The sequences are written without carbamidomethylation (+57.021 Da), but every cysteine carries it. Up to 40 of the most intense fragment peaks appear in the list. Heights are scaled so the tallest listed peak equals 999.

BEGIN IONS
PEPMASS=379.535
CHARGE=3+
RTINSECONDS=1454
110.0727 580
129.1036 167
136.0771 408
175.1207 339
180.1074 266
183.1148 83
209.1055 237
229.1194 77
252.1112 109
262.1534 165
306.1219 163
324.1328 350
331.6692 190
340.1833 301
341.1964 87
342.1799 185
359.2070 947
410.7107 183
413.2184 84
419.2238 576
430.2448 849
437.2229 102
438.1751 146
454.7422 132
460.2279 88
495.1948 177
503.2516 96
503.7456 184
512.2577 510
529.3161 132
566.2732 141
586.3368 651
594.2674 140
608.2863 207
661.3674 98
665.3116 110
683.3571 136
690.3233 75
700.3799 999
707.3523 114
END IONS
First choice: IDAHNGVAPSR (firm)
PTMs: none; Chemical formula: C47H77N17O16; Monoisotopic mass: 1135.5734 Da; From protein: Serine/threonine-protein kinase VRK1 (VRK1, Q99986); Position in protein: 230-240
Ions assigned:
700.3799 → y7
359.2070 → y3
430.2448 → y4
586.3368 → y6
110.0727 → H immonium
419.2238 → y8++
512.2577 → y10++
324.1328 → internal DAH
175.1207 → y1
180.1074 → y3++
209.1055 → internal AH
608.2863 → b6
342.1799 → y3-NH3
503.7456 → y10-NH3++
410.7107 → y8-NH3++
262.1534 → y2
438.1751 → internal DAHN
683.3571 → y7-NH3
454.7422 → y9++
529.3161 → y5
707.3523 → b7
252.1112 → internal HN
437.2229 → b4
503.2516 → y10-H2O++
341.1964 → y3-H2O
413.2184 → y4-NH3
229.1194 → b2
690.3233 → b7-NH3

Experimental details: Species sampled: Homo sapiens. The experiment used HCD for fragmentation.